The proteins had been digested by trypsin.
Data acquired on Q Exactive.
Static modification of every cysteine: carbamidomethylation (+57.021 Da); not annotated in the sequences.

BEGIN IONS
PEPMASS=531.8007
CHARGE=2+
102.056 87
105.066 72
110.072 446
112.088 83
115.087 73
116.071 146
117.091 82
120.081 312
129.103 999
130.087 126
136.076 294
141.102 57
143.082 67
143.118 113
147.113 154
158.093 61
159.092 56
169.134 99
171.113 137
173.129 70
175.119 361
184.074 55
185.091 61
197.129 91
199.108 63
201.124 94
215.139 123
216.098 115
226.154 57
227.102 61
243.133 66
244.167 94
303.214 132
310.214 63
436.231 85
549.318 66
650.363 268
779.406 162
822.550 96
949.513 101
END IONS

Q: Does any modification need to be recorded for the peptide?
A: No, none.

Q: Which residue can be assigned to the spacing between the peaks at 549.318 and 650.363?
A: gap=101.045; residue=threonine (T); residue mass=101.048

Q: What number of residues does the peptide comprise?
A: Peptide length = 9 residues.

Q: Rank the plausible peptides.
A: LGLETLFNR
How sure: 0.99

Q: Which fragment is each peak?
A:
- 102.056: imm. E
- 112.088: imm. R-NH3
- 120.081: imm. F
- 143.118: a2
- 158.093: y1-NH3
- 171.113: b2
- 175.119: y1
- 436.231: y3
- 549.318: y4
- 650.363: y5
- 779.406: y6
- 949.513: y8

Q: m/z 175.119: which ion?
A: m/z 175.119 corresponds to y1, i.e. the last residue (R), charge 1+.

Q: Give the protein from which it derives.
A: Fatty acid synthase subunit alpha (cel-1, V5IMT9), residues 813 to 821.